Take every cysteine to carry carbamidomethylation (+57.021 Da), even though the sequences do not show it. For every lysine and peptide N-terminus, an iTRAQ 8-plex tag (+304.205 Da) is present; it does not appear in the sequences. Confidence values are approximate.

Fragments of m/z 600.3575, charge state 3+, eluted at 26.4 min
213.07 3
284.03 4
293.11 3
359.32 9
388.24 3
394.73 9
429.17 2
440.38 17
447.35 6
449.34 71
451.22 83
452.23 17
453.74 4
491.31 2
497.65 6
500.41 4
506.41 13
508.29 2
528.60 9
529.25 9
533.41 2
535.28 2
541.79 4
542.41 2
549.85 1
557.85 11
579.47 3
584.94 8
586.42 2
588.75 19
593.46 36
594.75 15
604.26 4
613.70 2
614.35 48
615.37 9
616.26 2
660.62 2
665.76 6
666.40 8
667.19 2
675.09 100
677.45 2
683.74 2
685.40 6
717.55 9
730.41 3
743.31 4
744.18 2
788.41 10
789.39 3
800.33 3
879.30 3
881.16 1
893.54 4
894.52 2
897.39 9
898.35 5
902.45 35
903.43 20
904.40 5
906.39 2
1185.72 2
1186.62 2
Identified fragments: 451.22 = y1, 614.35 = y2, 685.40 = y3, 800.33 = y4, 897.39 = y5, 449.34 = y5++, 506.41 = y6++, 541.79 = y7++, 604.26 = b3, 717.55 = b4, 359.32 = b4++, 788.41 = b5, 394.73 = b5++, 902.45 = b6, 500.41 = b7++, 557.85 = b8++, 1185.72 = b9, 593.46 = b9++, 675.09 = b10++, 440.38 = y5-H2O++, 665.76 = b10-H2O++, 452.23 = y1 isotope, 615.37 = y2 isotope, 789.39 = b5 isotope, 898.35 = y5 isotope, 903.43 = b6 isotope
Top candidate: VSLIANPDAYK
Match confidence: very strong, 99%
Could also be: none close
PTMs: only the fixed ones; Monoisotopic mass: 1798.0450 Da; Mass error: +3.1 ppm; Intensity explained: 78%; Bond coverage: 8 of 10; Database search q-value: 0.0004; Source protein: Ribosome biogenesis protein ENP2 (ENP2, P48234)

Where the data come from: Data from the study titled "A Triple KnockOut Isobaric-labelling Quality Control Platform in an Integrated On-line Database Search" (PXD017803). Organism(s): Saccharomyces cerevisiae. Cleavage enzyme: trypsin. Which fragmentation method? CID. Fragments were measured at unit resolution, so match them within 0.5 m/z.